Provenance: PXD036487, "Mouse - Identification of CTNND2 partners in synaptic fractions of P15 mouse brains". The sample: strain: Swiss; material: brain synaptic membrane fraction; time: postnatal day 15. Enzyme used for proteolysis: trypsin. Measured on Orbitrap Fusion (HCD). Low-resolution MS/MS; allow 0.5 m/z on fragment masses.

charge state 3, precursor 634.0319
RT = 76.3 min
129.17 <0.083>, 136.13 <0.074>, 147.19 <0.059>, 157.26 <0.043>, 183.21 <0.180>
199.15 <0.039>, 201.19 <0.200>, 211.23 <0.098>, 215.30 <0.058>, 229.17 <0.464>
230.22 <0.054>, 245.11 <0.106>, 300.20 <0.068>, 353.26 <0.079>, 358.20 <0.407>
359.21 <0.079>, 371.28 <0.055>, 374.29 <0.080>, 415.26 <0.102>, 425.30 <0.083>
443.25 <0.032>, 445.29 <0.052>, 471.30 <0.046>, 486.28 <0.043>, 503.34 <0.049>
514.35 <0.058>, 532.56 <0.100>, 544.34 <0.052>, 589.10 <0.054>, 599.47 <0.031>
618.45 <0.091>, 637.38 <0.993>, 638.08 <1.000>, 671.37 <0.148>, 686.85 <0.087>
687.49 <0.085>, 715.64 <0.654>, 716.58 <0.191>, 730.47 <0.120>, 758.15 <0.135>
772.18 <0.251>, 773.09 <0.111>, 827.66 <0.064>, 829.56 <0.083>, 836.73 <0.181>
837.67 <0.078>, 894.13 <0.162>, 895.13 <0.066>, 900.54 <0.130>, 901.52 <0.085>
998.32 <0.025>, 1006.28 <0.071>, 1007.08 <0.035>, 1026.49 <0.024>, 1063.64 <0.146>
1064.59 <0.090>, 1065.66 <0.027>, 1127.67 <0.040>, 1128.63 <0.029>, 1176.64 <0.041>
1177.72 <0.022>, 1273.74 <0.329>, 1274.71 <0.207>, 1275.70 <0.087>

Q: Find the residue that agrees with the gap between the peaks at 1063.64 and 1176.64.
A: The spacing comes out at 113.00. That corresponds to leucine or isoleucine (L/I), residue mass 113.08.

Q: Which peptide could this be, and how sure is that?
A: LDELGVPLYAVVKEQVK
Confidence: 99%
Alternatives: nothing close

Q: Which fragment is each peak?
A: y1-H2O at 129.17 | imm Y at 136.13 | y1 at 147.19 | a2 at 201.19 | b2 at 229.17 | b3 at 358.20 | b3 isotope at 359.21 | y3 at 374.29 | y7++ at 415.26 | y11+++ at 425.30 | a4 at 443.25 | b4 at 471.30 | y4-NH3 at 486.28 | y4 at 503.34 | y9++ at 532.56 | y10++ at 589.10 | y11++ at 637.38 | y12++ at 686.85 | y13++ at 715.64 | y6 at 730.47 | y14++ at 772.18 | y7 at 829.56 | y15++ at 836.73 | y16++ at 894.13 | y8 at 900.54 | y8 isotope at 901.52 | y9 at 1063.64 | y9 isotope at 1064.59 | y10 at 1176.64 | y10 isotope at 1177.72 | y11 at 1273.74 | y11 isotope at 1274.71

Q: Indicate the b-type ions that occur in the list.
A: b2, b3 and b4.

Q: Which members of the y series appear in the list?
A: y1, y3, y4, y6, y7, y8, y9, y10, y11, y12, y13, y14, y15 and y16.

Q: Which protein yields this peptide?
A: Peroxiredoxin-like 2A (Prxl2a, Q9CYH2), residues 91 to 107.

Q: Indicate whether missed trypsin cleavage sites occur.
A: 1, on the C-terminal side of K13.